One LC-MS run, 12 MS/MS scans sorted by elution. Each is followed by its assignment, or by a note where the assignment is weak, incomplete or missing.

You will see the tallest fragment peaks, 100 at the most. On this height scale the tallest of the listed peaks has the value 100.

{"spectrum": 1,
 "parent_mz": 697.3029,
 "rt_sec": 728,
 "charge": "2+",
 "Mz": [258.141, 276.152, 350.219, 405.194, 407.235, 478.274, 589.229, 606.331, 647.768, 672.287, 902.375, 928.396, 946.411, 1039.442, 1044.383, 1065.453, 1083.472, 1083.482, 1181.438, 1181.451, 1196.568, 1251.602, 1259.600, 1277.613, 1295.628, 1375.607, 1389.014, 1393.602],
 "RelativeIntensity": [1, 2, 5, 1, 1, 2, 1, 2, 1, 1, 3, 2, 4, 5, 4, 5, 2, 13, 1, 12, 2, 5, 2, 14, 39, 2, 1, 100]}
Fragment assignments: 276.152 (y(2)) | 405.194 (y(3)) | 1044.383 (y(9)) | 1181.451 (y(10)) | 647.768 (y(11)(2+)) | 350.219 (b(3)) | 407.235 (b(4)) | 478.274 (b(5)) | 606.331 (b(6)) | 258.141 (y(2)-18) | 946.411 (y(9)-98) | 1083.472 (y(10)-98) | 1196.568 (y(11)-98)
First choice: VLHGAQTS[Phospho]DEEK [60%]; or VLHGAQT[Phospho]SDEEK [35%]
Localization is not certain.

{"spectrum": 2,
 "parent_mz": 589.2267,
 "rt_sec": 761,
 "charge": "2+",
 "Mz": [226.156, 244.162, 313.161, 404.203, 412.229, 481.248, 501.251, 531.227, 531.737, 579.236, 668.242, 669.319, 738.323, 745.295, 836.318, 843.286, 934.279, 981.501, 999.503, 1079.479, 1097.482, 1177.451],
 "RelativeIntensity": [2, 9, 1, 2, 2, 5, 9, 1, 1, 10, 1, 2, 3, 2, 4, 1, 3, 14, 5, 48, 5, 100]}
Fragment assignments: 244.162 (y(2)) | 404.203 (y(3)) | 501.251 (y(4)) | 668.242 (y(5)) | 934.279 (b(7)) | 313.161 (b(3)-98) | 412.229 (b(4)-98) | 579.236 (b(5)-98) | 836.318 (b(7)-98)
First choice: S[Phospho]RSVS[Phospho]PC[Carbamidomethyl]PK [65%]; or SRS[Phospho]VS[Phospho]PC[Carbamidomethyl]PK [35%]
Localization is not certain.

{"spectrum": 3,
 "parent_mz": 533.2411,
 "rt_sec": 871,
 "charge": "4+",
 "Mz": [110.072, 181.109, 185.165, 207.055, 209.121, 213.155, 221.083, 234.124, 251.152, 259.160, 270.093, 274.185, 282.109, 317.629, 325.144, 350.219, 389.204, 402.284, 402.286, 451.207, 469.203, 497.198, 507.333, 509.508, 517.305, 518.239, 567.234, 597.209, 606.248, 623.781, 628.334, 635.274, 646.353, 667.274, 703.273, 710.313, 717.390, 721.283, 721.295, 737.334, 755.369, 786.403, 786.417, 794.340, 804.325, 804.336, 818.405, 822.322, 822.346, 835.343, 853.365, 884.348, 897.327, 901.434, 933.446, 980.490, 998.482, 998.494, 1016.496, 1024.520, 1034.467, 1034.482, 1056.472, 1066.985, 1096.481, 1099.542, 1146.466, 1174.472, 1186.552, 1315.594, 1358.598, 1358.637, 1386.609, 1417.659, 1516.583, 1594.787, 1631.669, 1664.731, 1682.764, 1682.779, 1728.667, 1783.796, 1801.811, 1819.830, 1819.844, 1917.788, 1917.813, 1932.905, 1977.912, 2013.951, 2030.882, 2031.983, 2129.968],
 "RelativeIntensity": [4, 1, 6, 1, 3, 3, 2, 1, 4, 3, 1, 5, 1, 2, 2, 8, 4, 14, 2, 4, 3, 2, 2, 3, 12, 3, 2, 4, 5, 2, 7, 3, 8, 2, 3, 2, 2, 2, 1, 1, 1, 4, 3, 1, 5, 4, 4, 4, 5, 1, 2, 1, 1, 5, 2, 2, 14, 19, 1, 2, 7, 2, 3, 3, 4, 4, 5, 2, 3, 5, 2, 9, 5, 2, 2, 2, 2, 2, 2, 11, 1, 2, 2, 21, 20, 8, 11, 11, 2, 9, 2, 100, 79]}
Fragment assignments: 402.284 (y(3)) | 517.305 (y(4)) | 259.160 (y(4)(2+)) | 646.353 (y(5)) | 717.390 (y(6)) | 1096.481 (y(9)) | 1917.788 (y(16)) | 2030.882 (y(17)) | 350.219 (b(3)) | 933.446 (b(8)) | 1034.482 (b(9)) | 623.781 (b(11)(2+)) | 1728.667 (b(15)) | 628.334 (y(5)-18) | 786.417 (y(7)-98) | 901.434 (y(8)-98) | 998.494 (y(9)-98) | 1099.542 (y(10)-98) | 1186.552 (y(11)-98) | 1682.764 (y(15)-98) | 1819.830 (y(16)-98) | 1932.905 (y(17)-98) | 1315.594 (b(12)-98) | 1386.609 (b(13)-98) | 185.165 (a(2)) | 110.072 (imm H)
First choice: VLHAQC[Carbamidomethyl]HSTPDS[Phospho]AEDVRK [98%]
Mods: carbamidomethylation on C6 and phosphorylation on S12 | Precursor error: -0.4 ppm | Bonds covered: 10 of 17 | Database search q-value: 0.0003

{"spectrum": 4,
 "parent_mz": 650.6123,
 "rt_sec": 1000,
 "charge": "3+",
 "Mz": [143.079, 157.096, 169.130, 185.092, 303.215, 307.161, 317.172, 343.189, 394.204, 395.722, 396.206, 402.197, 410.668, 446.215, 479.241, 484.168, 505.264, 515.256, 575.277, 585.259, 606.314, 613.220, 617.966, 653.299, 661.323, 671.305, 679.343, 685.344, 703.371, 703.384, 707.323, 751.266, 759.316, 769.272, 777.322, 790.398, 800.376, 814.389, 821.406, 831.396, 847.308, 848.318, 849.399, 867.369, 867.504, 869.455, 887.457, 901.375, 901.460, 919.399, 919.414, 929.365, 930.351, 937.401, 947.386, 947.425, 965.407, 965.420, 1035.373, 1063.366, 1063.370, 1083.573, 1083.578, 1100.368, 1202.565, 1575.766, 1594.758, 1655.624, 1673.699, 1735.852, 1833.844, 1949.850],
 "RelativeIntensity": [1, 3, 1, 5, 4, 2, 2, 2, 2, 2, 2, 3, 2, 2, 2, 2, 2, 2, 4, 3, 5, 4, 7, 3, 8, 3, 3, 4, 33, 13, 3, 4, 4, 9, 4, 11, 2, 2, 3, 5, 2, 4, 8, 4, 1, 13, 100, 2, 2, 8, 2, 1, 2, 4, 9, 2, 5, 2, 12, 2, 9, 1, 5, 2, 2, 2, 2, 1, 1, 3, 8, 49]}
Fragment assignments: 303.215 (y(2)) | 505.264 (y(4)) | 606.314 (y(5)) | 703.371 (y(6)) | 790.398 (y(7)) | 887.457 (y(8)) | 1083.578 (y(10)) | 1594.758 (y(14)) | 613.220 (b(5)) | 1063.370 (b(9)) | 343.189 (y(6)-18(2+)) | 869.455 (y(8)-18) | 515.256 (b(5)-98) | 769.272 (b(7)-98) | 965.407 (b(9)-98) | 1035.373 (a(9)) | 617.966 (prec-98(3+)) | 157.096 (int PS-28) | 185.092 (int PS)
First choice: TS[Phospho]SKESS[Phospho]PVPSPTSDRK [25%]; or T[Phospho]SSKESS[Phospho]PVPSPTSDRK [25%]; or TSS[Phospho]KESS[Phospho]PVPSPTSDRK [20%]; or T[Phospho]SSKES[Phospho]SPVPSPTSDRK [10%]
Localization is not certain.

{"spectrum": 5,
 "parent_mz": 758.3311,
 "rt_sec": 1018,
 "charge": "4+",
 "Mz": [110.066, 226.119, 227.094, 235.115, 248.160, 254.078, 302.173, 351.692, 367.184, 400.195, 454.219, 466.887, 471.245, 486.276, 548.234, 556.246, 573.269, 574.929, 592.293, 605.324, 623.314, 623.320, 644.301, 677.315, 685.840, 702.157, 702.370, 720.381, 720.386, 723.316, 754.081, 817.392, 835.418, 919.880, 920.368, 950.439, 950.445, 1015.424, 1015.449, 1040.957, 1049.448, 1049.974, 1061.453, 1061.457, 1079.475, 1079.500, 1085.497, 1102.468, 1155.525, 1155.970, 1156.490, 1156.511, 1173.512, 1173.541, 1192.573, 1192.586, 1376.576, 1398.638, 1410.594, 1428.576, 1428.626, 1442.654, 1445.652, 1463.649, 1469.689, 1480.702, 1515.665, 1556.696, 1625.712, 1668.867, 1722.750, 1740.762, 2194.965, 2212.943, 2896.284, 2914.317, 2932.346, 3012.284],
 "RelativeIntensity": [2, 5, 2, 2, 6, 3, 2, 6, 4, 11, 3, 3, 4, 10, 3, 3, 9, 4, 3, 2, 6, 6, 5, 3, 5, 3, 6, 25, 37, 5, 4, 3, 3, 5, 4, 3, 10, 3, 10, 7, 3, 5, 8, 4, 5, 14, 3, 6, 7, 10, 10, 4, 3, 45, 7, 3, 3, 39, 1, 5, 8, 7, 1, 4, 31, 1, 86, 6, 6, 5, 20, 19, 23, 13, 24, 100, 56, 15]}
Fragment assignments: 248.160 (y(2)) | 486.276 (y(4)) | 623.320 (y(5)) | 720.381 (y(6)) | 835.418 (y(7)) | 950.439 (y(8)) | 1079.475 (y(9)) | 1192.573 (y(10)) | 400.195 (b(3)) | 1015.449 (b(9)) | 1102.468 (b(10)) | 1173.512 (b(11)) | 1398.638 (b(13)) | 466.887 (b(13)(3+)) | 1469.689 (b(14)) | 1556.696 (b(15)) | 919.880 (b(17)(2+)) | 1155.970 (b(21)(2+)) | 605.324 (y(5)-18) | 702.370 (y(6)-18) | 351.692 (y(6)-18(2+)) | 817.392 (y(7)-18) | 1061.457 (y(9)-18) | 1463.649 (y(13)-98) | 920.368 (y(16)-18(2+)) | 1428.576 (y(26)-18(2+)) | 1155.525 (b(11)-18) | 1156.490 (b(11)-17) | 1625.712 (b(16)-98) | 1740.762 (b(17)-98) | 1049.448 (b(20)-98(2+)) | 2212.943 (b(21)-98) | 754.081 (prec-17(4+))
First choice: RQDASERGDSAPQASS[Phospho]DLEDDPHTHTK [60%]; or RQDASERGDSAPQAS[Phospho]SDLEDDPHTHTK [30%]
Localization is not certain.

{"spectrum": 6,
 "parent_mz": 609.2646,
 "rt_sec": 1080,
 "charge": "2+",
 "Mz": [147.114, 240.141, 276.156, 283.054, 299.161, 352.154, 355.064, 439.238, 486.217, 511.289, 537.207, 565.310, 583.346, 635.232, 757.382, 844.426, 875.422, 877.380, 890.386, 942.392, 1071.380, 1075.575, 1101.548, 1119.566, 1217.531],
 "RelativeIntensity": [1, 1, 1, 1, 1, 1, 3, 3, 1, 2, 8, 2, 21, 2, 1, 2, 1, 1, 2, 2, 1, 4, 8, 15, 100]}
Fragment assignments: 147.114 (y(1)) | 276.156 (y(2)) | 583.346 (y(5)) | 942.392 (b(8)) | 890.386 (y(8)-98) | 537.207 (b(5)-98)
First choice: KTS[Phospho]AS[Phospho]PPLEK [65%]; or KT[Phospho]SAS[Phospho]PPLEK [20%]
Localization is not certain.

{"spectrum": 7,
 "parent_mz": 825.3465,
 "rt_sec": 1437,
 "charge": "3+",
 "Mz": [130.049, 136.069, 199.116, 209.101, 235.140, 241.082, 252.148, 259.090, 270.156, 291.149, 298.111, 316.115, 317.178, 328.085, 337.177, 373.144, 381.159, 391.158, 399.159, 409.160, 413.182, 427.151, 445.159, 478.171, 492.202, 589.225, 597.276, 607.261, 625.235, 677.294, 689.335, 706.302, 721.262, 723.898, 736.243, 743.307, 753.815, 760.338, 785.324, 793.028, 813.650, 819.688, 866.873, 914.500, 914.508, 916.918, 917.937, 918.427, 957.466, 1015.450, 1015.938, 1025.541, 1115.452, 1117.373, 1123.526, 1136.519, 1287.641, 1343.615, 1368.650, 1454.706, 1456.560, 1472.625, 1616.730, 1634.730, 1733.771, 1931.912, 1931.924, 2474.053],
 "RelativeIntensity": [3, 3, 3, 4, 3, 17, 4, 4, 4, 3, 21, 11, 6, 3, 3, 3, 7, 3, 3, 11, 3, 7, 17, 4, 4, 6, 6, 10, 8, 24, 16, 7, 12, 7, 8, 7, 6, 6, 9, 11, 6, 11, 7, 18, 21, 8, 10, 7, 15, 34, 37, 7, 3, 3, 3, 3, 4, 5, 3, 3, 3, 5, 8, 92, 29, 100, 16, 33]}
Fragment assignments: 914.508 (y(8)) | 1287.641 (y(11)) | 785.324 (y(13)(2+)) | 866.873 (y(14)(2+)) | 1015.450 (y(17)(2+)) | 316.115 (b(3)) | 445.159 (b(4)) | 1025.541 (y(9)-18) | 1634.730 (y(14)-98) | 1733.771 (y(15)-98) | 917.937 (y(16)-98(2+)) | 1931.912 (y(17)-98) | 298.111 (b(3)-18) | 427.151 (b(4)-18) | 625.235 (b(6)-18) | 819.688 (prec-17(3+)) | 2474.053 (prec)
First choice: EGEEPTVYS[Phospho]DDEEPKDEAARK [90%]
Mods: phosphorylation on S9 | Precursor error: +0.3 ppm | Bonds covered: 6 of 20 | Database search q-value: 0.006

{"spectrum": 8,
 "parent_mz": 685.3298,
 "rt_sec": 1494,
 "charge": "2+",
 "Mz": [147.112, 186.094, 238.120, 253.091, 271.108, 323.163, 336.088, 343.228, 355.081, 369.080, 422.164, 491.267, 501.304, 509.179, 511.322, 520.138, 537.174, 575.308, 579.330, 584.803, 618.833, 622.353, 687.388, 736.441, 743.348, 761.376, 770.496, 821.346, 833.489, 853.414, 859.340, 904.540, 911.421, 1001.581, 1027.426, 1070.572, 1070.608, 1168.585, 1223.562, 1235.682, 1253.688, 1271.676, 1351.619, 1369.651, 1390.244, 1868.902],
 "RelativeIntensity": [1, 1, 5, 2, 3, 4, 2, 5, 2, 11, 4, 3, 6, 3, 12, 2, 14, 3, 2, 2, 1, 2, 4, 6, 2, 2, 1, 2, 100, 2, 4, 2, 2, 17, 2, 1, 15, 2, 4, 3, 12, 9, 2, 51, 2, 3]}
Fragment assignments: 147.112 (y(1)) | 343.228 (y(3)) | 511.322 (y(5)) | 736.441 (y(7)) | 833.489 (y(8)) | 904.540 (y(9)) | 1001.581 (y(10)) | 1168.585 (y(11)) | 584.803 (y(11)(2+)) | 369.080 (b(3)) | 537.174 (b(5)) | 859.340 (b(8)) | 1027.426 (b(10)) | 1223.562 (b(12)) | 622.353 (y(6)-17) | 1070.608 (y(11)-98) | 579.330 (y(12)-98(2+)) | 271.108 (b(3)-98) | 520.138 (b(5)-17) | 509.179 (a(5)) | 1369.651 (prec) | 491.267 (int PAPPQ)
First choice: NSS[Phospho]PAPPQPAPVK [99%]
Mods: phosphorylation on S3 | Precursor error: +0.9 ppm | Bonds covered: 8 of 12 | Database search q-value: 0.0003

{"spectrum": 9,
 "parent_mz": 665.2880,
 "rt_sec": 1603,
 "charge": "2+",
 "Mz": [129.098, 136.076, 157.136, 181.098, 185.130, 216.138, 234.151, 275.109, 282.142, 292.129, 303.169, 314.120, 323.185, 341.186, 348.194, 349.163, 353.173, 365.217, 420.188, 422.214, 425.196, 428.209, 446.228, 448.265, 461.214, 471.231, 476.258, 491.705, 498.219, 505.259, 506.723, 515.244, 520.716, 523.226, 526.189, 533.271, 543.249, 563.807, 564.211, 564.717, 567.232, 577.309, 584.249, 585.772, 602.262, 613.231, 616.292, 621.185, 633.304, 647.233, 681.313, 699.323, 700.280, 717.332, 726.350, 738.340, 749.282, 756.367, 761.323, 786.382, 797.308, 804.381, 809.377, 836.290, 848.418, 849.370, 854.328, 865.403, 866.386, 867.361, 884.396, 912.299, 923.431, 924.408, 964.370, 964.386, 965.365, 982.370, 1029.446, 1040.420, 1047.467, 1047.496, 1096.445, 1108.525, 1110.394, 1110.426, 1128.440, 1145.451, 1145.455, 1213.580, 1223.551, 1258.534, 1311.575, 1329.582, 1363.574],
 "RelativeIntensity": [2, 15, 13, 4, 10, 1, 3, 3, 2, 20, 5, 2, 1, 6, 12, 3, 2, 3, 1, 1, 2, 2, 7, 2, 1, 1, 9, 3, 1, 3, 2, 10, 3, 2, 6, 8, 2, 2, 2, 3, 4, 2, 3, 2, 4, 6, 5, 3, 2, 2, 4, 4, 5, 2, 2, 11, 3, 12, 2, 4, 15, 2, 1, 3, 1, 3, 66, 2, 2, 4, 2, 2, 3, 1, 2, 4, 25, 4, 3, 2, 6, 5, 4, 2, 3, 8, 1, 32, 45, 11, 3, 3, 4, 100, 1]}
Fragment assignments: 446.228 (y(4)) | 613.231 (y(5)) | 797.308 (y(7)) | 854.328 (y(8)) | 982.370 (y(9)) | 491.705 (y(9)(2+)) | 1145.451 (y(10)) | 1258.534 (y(11)) | 185.130 (b(2)) | 348.194 (b(3)) | 476.258 (b(4)) | 533.271 (b(5)) | 1096.445 (b(10)) | 216.138 (y(2)-18) | 428.209 (y(4)-18) | 515.244 (y(5)-98) | 699.323 (y(7)-98) | 756.367 (y(8)-98) | 884.396 (y(9)-98) | 964.370 (y(9)-18) | 965.365 (y(9)-17) | 1047.467 (y(10)-98) | 1128.440 (y(10)-17) | 564.717 (y(10)-17(2+)) | 786.382 (b(8)-98) | 964.386 (b(9)-17) | 157.136 (a(2)) | 616.292 (prec-98(2+)) | 1329.582 (prec) | 292.129 (int YQ) | 341.186 (int PDK) | 136.076 (imm Y)
First choice: AIYQGPSS[Phospho]PDKS [85%]; or AIYQGPSSPDKS[Phospho] [15%]
Localization is not certain.
Mods: phosphorylation on S8 | Precursor error: -2.6 ppm | Bonds covered: 8 of 11

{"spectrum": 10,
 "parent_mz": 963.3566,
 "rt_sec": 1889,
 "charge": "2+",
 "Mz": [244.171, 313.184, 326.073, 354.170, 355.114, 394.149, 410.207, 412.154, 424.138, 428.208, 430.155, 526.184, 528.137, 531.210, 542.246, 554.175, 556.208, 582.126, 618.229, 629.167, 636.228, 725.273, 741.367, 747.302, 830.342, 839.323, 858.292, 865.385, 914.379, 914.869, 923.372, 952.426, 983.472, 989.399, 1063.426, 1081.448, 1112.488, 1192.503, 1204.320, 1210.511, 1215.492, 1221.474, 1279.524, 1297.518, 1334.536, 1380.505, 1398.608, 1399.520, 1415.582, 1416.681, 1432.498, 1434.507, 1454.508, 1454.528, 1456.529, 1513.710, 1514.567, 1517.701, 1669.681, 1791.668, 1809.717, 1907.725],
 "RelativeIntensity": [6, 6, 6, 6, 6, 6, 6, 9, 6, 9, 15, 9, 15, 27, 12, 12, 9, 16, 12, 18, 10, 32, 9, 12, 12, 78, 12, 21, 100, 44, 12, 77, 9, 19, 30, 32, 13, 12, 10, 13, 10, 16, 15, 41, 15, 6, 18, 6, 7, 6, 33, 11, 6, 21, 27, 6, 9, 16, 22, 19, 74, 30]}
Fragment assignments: 526.184 (y(4)) | 725.273 (y(6)) | 839.323 (y(7)) | 952.426 (y(8)) | 1081.448 (y(9)) | 1210.511 (y(10)) | 1297.518 (y(11)) | 326.073 (b(3)) | 528.137 (b(5)) | 629.167 (b(6)) | 313.184 (y(3)-98) | 428.208 (y(4)-98) | 636.228 (y(5)-18) | 741.367 (y(7)-98) | 983.472 (y(9)-98) | 1063.426 (y(9)-18) | 1192.503 (y(10)-18) | 1279.524 (y(11)-18) | 1669.681 (y(15)-18) | 430.155 (b(5)-98) | 531.210 (b(6)-98) | 618.229 (b(7)-98) | 989.399 (b(10)-98) | 914.379 (prec-98(2+))
First choice: S[Phospho]ASSDTSEELNAQDS[Phospho]PK [65%]; or SAS[Phospho]SDTSEELNAQDS[Phospho]PK [25%]; or SASS[Phospho]DTSEELNAQDS[Phospho]PK [10%]
Localization is not certain.

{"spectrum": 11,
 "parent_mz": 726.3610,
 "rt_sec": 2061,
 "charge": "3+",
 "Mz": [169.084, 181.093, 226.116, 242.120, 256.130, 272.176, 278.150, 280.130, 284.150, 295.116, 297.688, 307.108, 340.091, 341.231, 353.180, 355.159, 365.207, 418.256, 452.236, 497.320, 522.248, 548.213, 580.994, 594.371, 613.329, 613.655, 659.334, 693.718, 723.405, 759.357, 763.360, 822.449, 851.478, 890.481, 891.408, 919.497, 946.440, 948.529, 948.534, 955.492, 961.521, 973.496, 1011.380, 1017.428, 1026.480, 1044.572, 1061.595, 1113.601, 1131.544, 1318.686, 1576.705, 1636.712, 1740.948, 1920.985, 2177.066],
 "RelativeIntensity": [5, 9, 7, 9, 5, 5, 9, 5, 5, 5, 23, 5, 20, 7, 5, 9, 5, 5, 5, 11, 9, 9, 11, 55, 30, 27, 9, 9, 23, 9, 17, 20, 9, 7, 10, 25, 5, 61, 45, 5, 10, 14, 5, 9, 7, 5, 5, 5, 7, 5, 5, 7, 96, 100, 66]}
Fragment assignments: 272.176 (y(2)) | 497.320 (y(4)) | 594.371 (y(5)) | 297.688 (y(5)(2+)) | 723.405 (y(6)) | 851.478 (y(7)) | 948.529 (y(8)) | 1061.595 (y(9)) | 822.449 (y(15)(2+)) | 1740.948 (y(16)) | 919.497 (y(17)(2+)) | 613.329 (y(17)(3+)) | 340.091 (b(3)) | 1044.572 (y(9)-17) | 1920.985 (y(18)-18) | 961.521 (y(18)-17(2+)) | 763.360 (b(8)-98) | 2177.066 (prec) | 256.130 (int PAS) | 355.159 (int PQE)
First choice: S[Phospho]ATPPPTEPASLPQEPPKPR [70%]; or SAT[Phospho]PPPTEPASLPQEPPKPR [30%]
Localization is not certain.

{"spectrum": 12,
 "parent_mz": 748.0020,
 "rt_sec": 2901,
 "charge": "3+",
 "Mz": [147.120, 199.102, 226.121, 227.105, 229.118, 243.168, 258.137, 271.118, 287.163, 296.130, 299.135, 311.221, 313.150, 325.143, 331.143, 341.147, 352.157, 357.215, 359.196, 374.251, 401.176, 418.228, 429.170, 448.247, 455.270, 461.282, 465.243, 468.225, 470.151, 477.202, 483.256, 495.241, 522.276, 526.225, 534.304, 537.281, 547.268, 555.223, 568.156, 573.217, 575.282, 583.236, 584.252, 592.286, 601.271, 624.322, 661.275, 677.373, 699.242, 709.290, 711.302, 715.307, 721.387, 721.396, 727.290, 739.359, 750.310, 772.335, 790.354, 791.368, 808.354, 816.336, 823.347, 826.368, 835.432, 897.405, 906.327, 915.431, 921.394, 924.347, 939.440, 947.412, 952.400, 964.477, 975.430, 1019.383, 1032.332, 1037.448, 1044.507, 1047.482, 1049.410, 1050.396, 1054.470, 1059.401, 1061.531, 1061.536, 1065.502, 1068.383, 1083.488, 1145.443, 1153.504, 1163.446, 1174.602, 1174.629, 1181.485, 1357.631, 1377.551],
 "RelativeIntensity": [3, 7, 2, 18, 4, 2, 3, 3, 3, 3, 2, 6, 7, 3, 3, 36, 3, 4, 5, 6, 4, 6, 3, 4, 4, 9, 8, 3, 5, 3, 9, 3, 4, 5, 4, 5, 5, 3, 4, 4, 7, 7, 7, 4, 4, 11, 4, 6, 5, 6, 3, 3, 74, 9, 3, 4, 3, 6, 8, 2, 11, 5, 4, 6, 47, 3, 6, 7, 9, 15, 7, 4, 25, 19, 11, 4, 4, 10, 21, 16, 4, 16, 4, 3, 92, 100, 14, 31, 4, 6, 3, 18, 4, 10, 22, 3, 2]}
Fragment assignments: 721.387 (y(6)) | 835.432 (y(7)) | 964.477 (y(8)) | 1061.531 (y(9)) | 1174.602 (y(10)) | 299.135 (b(4)) | 483.256 (b(6)) | 1068.383 (b(11)) | 1181.485 (b(12)) | 357.215 (y(3)-17) | 1044.507 (y(9)-17) | 352.157 (b(5)-18) | 465.243 (b(6)-18) | 1050.396 (b(11)-18) | 1083.488 (b(12)-98) | 1163.446 (b(12)-18) | 226.121 (int PGA) | 313.150 (int SPGA) | 341.147 (int PEN) | 575.282 (int PYSQV)
First choice: GSPGALS[Phospho]SDSELPENPYSQVK [35%]; or GSPGALSS[Phospho]DSELPENPYSQVK [30%]; or GSPGALSSDS[Phospho]ELPENPYSQVK [20%]
Localization is not certain.

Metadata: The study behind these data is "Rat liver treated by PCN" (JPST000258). The sample is from Rattus rattus. Sample conditions: material: liver. The digesting enzyme was trypsin. Instrument used: TripleTOF 5600.